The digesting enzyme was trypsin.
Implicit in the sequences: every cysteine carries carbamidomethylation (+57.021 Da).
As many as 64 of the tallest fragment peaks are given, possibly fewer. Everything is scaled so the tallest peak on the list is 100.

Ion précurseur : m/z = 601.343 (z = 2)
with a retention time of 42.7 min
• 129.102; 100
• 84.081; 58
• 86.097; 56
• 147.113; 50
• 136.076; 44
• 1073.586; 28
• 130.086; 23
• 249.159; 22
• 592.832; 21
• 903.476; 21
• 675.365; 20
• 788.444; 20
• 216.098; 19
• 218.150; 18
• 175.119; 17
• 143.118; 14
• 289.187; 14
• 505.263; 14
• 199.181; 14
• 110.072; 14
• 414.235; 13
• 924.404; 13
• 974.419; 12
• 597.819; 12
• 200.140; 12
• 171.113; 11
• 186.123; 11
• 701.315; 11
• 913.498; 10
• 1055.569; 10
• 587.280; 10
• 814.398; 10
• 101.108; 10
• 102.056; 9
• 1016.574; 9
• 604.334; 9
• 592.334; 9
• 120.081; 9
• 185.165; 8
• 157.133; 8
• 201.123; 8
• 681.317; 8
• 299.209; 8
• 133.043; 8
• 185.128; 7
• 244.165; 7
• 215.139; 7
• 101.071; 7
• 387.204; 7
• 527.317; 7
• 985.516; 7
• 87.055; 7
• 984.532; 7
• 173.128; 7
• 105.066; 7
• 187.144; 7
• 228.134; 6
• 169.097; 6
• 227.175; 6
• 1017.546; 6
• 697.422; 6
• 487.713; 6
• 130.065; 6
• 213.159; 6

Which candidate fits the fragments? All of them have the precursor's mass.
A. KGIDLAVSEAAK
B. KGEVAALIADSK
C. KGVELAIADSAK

KGIDLAVSEAAK, choice A. Matched b and y ions: 18 for A, 7 for B and 12 for C.

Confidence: 0.99
Fragment matches:
m/z 84.081: immonium K-NH3
m/z 86.097: immonium L/I
m/z 101.108: a1
m/z 102.056: immonium E
m/z 129.102: y1-H2O
m/z 130.086: y1-NH3
m/z 143.118: int(GI-CO)
m/z 147.113: y1
m/z 157.133: int(LA-CO)
m/z 169.097: b2-NH3
m/z 171.113: int(GI)
m/z 185.128: int(LA)
m/z 186.123: b2
m/z 200.140: y2-H2O
m/z 201.123: y2-NH3
m/z 218.150: y2
m/z 289.187: y3
m/z 299.209: b3
m/z 414.235: b4
m/z 505.263: y5
m/z 527.317: b5
m/z 592.334: precursor-H2O^2
m/z 592.832: precursor-NH3^2
m/z 604.334: y6
m/z 675.365: y7
m/z 697.422: b7
m/z 788.444: y8
m/z 903.476: y9
m/z 913.498: b9
m/z 984.532: b10
m/z 1016.574: y10
m/z 1055.569: b11
m/z 1073.586: y11